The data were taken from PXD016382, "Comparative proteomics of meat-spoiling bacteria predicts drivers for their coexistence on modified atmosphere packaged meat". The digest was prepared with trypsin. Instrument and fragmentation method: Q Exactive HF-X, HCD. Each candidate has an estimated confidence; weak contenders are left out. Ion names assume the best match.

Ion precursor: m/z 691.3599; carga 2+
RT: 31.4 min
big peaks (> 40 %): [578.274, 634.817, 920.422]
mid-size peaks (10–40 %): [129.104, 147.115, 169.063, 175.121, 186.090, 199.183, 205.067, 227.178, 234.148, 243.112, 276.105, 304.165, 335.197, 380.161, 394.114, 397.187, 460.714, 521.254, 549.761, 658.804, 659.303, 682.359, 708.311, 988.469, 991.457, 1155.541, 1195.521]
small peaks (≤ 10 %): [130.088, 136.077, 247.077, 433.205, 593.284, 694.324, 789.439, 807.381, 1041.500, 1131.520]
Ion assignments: 578.27 (y11²⁺) | 634.82 (y12²⁺) | 199.18 (a2) | 1155.54 (y11) | 147.12 (y1) | 129.10 (y1-H2O) | 234.15 (y2) | 521.25 (y9²⁺) | 227.18 (b2) | 549.76 (y10²⁺) | 682.36 (prec-H2O²⁺) | 708.31 (y6) | 335.20 (y3) | 1041.50 (y9) | 807.38 (y7) | 130.09 (y1-NH3) | 593.28 (y5) | 789.44 (b8)
Shortlist:
#1 ILGGPHVDEETSK, firm
Chemical formula: C59H96N16O22; Monoisotopic mass: 1380.6885 Da; Share of listed intensity explained: 46%; Cleavages seen: 10 of 12; Source protein: Uncharacterized protein (C122C_1022, A0ABP2B7K3); Location: 91-103; Observed mass: 1380.705 Da; Stretches of unproven order: P5-H6